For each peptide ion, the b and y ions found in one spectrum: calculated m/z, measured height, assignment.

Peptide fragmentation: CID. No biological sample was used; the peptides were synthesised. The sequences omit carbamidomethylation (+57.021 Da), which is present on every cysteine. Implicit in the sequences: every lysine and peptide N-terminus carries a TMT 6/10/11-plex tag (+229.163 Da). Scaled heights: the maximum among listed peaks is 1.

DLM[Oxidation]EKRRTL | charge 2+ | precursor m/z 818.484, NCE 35
345.197 = 0.050 (b1); 389.251 = 0.020 (y3)
451.809 = 0.030 (y5^2); 589.847 = 0.020 (y7^2)
605.317 = 0.030 (b3); 624.363 = 0.010 (b6^2)
646.390 = 1.000 (y8^2); 702.413 = 0.050 (b7^2)
734.359 = 0.070 (b4); 752.937 = 0.060 (b8^2)
902.610 = 0.100 (y5); 1031.652 = 0.010 (y6)
1247.718 = 0.010 (b6); 1291.772 = 0.030 (y8)

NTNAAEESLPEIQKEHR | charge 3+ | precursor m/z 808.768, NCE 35
312.178 = 0.310 (y2); 344.213 = 0.095 (b1)
399.743 = 0.012 (y4^2); 441.220 = 0.048 (y3)
445.261 = 0.060 (b2); 463.772 = 0.036 (y5^2)
520.314 = 0.333 (y6^2); 559.304 = 0.167 (b3)
584.835 = 0.048 (y7^2); 630.341 = 0.381 (b4)
633.362 = 0.929 (y8^2); 689.904 = 0.095 (y9^2)
701.378 = 0.440 (b5); 733.420 = 0.536 (y10^2)
797.941 = 0.238 (y11^2); 798.478 = 0.155 (y4)
830.421 = 0.393 (b6); 862.462 = 0.071 (y12^2)
897.981 = 0.179 (y13^2); 926.537 = 0.119 (y5)
933.500 = 0.143 (y14^2); 959.463 = 0.298 (b7)
990.521 = 0.107 (y15^2); 992.541 = 0.190 (b14^2)
1039.621 = 0.131 (y6); 1041.045 = 0.179 (y16^2)
1046.495 = 0.310 (b8); 1057.062 = 1.000 (b15^2)
1125.592 = 0.917 (b16^2); 1159.579 = 0.286 (b9)
1168.664 = 0.048 (y7); 1265.716 = 0.679 (y8)
1378.800 = 0.012 (y9); 1385.675 = 0.083 (b11)
1465.832 = 0.024 (y10); 1498.759 = 0.012 (b12)
1594.875 = 0.024 (y11)

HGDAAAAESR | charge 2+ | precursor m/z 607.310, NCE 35
175.119 = 0.020 (y1); 262.151 = 0.480 (y2)
338.175 = 0.070 (y7^2); 341.180 = 0.080 (b5^2)
367.229 = 0.200 (b1); 376.698 = 0.120 (b6^2)
391.194 = 0.030 (y3); 395.688 = 0.020 (y8^2)
412.217 = 0.040 (b7^2); 424.251 = 0.030 (b2)
462.231 = 0.050 (y4); 476.738 = 0.040 (b8^2)
520.254 = 0.070 (b9^2); 533.268 = 0.060 (y5)
539.278 = 0.960 (b3); 610.315 = 0.010 (b4)
675.342 = 1.000 (y7); 681.352 = 0.100 (b5)
752.389 = 0.080 (b6); 790.369 = 0.060 (y8)
823.426 = 0.110 (b7); 847.390 = 0.450 (y9)
952.469 = 0.660 (b8); 1039.501 = 0.080 (b9)

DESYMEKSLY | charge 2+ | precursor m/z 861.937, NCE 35
345.197 = 0.160 (b1); 474.240 = 0.180 (b2)
561.272 = 0.090 (b3); 671.342 = 0.390 (b7^2)
689.842 = 0.030 (y9^2); 714.858 = 0.750 (b8^2)
724.335 = 0.150 (b4); 739.455 = 0.290 (y4)
771.400 = 1.000 (b9^2); 855.376 = 0.050 (b5)
868.498 = 0.060 (y5); 984.418 = 0.250 (b6)
999.538 = 0.120 (y6); 1162.602 = 0.090 (y7)
1249.634 = 0.180 (y8); 1378.676 = 0.120 (y9)